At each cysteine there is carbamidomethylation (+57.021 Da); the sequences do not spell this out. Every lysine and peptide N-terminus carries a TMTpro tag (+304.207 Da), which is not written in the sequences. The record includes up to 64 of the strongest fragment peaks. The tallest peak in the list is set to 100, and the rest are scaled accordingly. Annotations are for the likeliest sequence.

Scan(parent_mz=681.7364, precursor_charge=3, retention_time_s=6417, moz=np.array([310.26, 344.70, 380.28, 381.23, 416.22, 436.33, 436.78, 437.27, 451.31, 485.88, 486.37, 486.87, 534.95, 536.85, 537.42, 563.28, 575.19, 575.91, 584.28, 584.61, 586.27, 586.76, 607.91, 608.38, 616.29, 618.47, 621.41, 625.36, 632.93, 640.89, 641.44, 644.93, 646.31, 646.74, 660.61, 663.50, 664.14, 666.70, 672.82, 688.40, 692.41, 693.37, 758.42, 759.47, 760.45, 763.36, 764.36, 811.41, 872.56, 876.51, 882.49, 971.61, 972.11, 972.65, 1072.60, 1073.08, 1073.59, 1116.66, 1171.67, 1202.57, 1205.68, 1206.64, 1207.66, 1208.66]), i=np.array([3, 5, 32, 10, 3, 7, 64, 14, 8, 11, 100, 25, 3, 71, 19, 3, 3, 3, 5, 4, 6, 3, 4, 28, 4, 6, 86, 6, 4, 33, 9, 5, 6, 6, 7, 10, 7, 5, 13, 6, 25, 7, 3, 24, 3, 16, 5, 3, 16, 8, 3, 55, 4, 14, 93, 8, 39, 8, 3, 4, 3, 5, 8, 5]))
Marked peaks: 692.41 [y6]; 763.36 [y7]; 876.51 [y8]; 1072.60 [y10]; 536.85 [y10++]; 1171.67 [y11]; 586.27 [y11++]; 688.40 [b4]; 759.47 [b5]; 380.28 [b5++]; 872.56 [b6]; 436.78 [b6++]; 971.61 [b7]; 486.37 [b7++]; 534.95 [b8++]; 640.89 [b10++]; 882.49 [b15-H2O++]; 693.37 [y6 M+1]; 760.45 [b5 M+1]; 764.36 [y7 M+1]
Peptide call: NGVLALVPVIAPFADSR, probability 0.99
Precursor error: +1.2 ppm
Intensity explained: 57%
Backbone bonds with an ion: 8 of 16
Source protein: Adenylyl-sulfate kinase (cysC, A0A291QIF3)
Organism: Streptomyces formicae
Order not fixed by the main ion series: N1-L4, P12-R17

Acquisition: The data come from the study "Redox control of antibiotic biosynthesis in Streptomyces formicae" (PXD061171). The sample under study is from Streptomyces formicae. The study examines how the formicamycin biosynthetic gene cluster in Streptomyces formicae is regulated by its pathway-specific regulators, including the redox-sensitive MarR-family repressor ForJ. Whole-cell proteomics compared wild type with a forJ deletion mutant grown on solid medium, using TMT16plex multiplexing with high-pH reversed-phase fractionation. The sample: material: whole-cell biomass; medium: SFM agar; time: 5 days growth. The proteins were cleaved with trypsin. Spectra were recorded on Orbitrap Eclipse using CID fragmentation. The fragment scans are low resolution (about ±0.5 m/z).